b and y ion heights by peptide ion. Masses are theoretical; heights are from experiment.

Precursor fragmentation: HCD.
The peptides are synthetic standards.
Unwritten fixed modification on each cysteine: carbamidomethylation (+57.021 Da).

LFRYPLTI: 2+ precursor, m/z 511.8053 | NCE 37
132.102   43% y(1)+
233.150   37% y(2)+
261.160   7% b(2)+
290.666   9% b(4)++
339.192   27% b(5)++
417.261   44% b(3)+
580.324   47% b(4)+
677.377   14% b(5)+
762.451   100% y(6)+
790.461   58% b(6)+
891.509   12% b(7)+
909.519   15% y(7)+

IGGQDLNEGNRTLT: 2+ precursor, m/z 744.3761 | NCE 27
120.066   5% y(1)+
171.113   18% b(2)+
228.134   8% b(3)+
233.150   8% y(2)+
334.197   4% y(3)+
356.193   23% b(4)+
471.220   48% b(5)+
490.298   14% y(4)+
577.781   12% b(11)++
584.304   11% b(6)+
604.341   12% y(5)+
628.305   55% b(12)++
630.813   4% y(11)++
659.323   11% y(12)++
661.363   76% y(6)+
684.847   34% b(13)++
687.834   12% y(13)++
698.347   6% b(7)+
790.405   49% y(7)+
827.389   7% b(8)+
884.411   2% b(9)+
904.448   100% y(8)+
1017.532   44% y(9)+
1132.559   57% y(10)+
1154.555   7% b(11)+
1255.603   9% b(12)+
1260.618   3% y(11)+
1317.639   9% y(12)+
1374.661   24% y(13)+

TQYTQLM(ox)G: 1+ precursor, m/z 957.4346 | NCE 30
223.075   18% y(2)+
230.114   100% b(2)+
336.159   40% y(3)+
393.177   58% b(3)+
494.225   19% b(4)+
565.265   11% y(5)+
622.283   11% b(5)+
735.367   14% b(6)+

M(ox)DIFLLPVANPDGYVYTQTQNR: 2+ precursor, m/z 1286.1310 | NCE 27
175.119   2% y(1)+
263.070   11% b(2)+
289.162   4% y(2)+
376.154   36% b(3)+
417.220   3% y(3)+
518.268   9% y(4)+
523.222   29% b(4)+
636.306   60% b(5)+
646.327   7% y(5)+
747.374   14% y(6)+
749.390   59% b(6)+
778.360   1% y(13)++
846.443   2% b(7)+
910.438   17% y(7)+
911.940   26% y(16)++
945.511   4% b(8)+
968.482   12% y(17)++
1009.506   10% y(8)+
1016.549   5% b(9)+
1098.558   2% y(19)++
1130.591   6% b(10)+
1172.569   2% y(9)+
1229.591   17% y(10)+
1344.618   2% y(11)+
1441.671   47% y(12)+
1555.714   20% y(13)+
1626.751   15% y(14)+
1725.819   3% y(15)+
1822.872   100% y(16)+
1935.956   10% y(17)+

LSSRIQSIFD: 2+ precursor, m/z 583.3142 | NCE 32
134.045   8% y(1)+
201.123   11% b(2)+
281.113   100% y(2)+
343.203   4% b(6)++
386.719   12% b(7)++
443.261   2% b(8)++
444.257   6% b(4)+
557.341   4% b(5)+
685.399   20% b(6)+
772.431   53% b(7)+
885.515   84% b(8)+
965.505   6% y(8)+
1032.584   4% b(9)+
1052.537   6% y(9)+

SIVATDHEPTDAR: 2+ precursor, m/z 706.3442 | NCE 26
201.123   22% b(2)+
246.156   100% y(2)+
300.192   22% b(3)+
521.233   11% y(9)++
556.752   33% y(10)++
559.283   33% y(5)+
606.286   56% y(11)++
688.326   22% y(6)+
825.385   22% y(7)+
853.405   22% b(8)+
940.412   11% y(8)+
1041.460   22% y(9)+
1112.497   22% y(10)+
1166.532   56% b(11)+

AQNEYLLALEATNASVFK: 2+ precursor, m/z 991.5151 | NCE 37
147.113   26% y(1)+
200.103   100% b(2)+
294.181   77% y(2)+
393.250   25% y(3)+
443.188   48% b(4)+
480.282   72% y(4)+
551.319   38% y(5)+
606.252   15% b(5)+
665.362   35% y(6)+
719.336   11% b(6)+
766.409   42% y(7)+
837.446   50% y(8)+
966.489   45% y(9)+
1079.573   39% y(10)+
1150.610   58% y(11)+
1263.694   32% y(12)+
1376.778   14% y(13)+
1539.842   5% y(14)+

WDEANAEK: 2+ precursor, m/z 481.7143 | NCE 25
147.113   12% y(1)+
276.155   6% y(2)+
302.114   29% b(2)+
347.193   6% y(3)+
461.235   18% y(4)+
532.273   35% y(5)+
661.315   94% y(6)+
776.342   100% y(7)+

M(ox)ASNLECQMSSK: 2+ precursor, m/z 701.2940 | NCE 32
147.113   15% y(1)+
219.080   100% b(2)+
234.145   29% y(2)+
306.112   14% b(3)+
321.177   44% y(3)+
420.155   12% b(4)+
452.217   28% y(4)+
580.276   15% y(5)+
740.307   56% y(6)+
869.349   68% y(7)+
982.433   33% y(8)+
1096.476   42% y(9)+
1183.508   61% y(10)+
1254.545   15% y(11)+

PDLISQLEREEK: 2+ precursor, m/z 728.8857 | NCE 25
147.113   19% y(1)+
213.087   29% b(2)+
276.155   21% y(2)+
326.171   70% b(3)+
439.255   9% b(4)+
526.287   6% b(5)+
561.299   19% y(4)+
591.312   7% b(10)++
622.846   87% y(10)++
655.833   30% b(11)++
680.359   10% y(11)++
690.342   11% y(5)+
931.484   11% y(7)+
1018.516   100% y(8)+
1131.600   21% y(9)+
1181.616   27% b(10)+
1310.659   26% b(11)+